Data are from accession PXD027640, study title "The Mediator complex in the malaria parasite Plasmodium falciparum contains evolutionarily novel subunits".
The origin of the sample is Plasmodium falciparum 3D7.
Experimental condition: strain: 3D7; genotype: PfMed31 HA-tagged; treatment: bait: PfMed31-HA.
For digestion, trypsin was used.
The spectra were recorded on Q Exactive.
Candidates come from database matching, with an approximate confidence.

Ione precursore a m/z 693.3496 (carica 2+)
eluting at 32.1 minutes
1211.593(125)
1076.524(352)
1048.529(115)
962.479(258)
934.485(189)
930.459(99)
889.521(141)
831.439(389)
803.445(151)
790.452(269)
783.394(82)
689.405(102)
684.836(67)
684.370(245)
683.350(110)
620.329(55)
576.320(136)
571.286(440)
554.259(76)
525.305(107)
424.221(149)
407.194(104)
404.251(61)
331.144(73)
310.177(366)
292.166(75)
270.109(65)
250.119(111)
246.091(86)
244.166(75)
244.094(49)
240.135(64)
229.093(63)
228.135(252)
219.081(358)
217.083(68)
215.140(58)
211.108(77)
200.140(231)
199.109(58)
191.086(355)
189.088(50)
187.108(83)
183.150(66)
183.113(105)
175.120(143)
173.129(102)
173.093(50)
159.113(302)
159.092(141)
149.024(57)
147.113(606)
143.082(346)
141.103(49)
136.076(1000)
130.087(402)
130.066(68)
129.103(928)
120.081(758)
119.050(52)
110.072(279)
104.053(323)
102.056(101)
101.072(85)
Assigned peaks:
102.056: immonium E
104.053: immonium M
120.081: immonium F
129.103: y1-H2O
130.087: y1-NH3
136.076: immonium Y
147.113: y1
246.091: internal-MN
292.166: y2-H2O
310.177: y2
407.194: y3-NH3
424.221: y3
554.259: b5-NH3
571.286: b5
684.370: b6
684.836: prec-NH3 2+
803.445: a7
831.439: b7
934.485: a8
962.479: b8
1048.529: a9
1076.524: b9
First choice: REGIDLFMNYK (confidence 99%)
Modified residues: none
Precursor mass error: +2.7 ppm
Matched intensity: 58%
Bond coverage: 6 of 10
Protein match: HSP40, subfamily A (PF3D7_1437900, Q8IL88)
Observed mass: 1384.685 Da
Order not shown by the fragments: R1-D5